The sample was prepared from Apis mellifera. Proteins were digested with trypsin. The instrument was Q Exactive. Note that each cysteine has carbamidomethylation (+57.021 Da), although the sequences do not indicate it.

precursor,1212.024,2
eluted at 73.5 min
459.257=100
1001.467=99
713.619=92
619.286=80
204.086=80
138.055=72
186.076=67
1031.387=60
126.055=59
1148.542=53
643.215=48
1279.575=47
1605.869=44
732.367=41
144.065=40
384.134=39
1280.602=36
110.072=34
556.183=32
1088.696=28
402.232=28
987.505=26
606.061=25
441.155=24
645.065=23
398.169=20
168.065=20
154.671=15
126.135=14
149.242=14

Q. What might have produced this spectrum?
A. DMHGDSPYQIMFGPDICGPGTK
Probability: 0.99

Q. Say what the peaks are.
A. immonium H at 110.072, b3 at 384.134, y4 at 402.232, b4 at 441.155, y5 at 459.257, b5 at 556.183, y6 at 619.286, b6 at 643.215, y7 at 732.367, y10 at 1001.467, b9 at 1031.387, y11 at 1148.542, y12 at 1279.575

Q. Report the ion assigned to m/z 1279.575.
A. The signal at m/z 1279.575 corresponds to y12, namely the last 12 residues (MFGPDICGPGTK), charge 1+.

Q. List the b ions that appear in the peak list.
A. b3, b4, b5, b6 and b9.

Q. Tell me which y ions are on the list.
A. y4, y5, y6, y7, y10, y11 and y12.

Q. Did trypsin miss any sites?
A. Count: 0.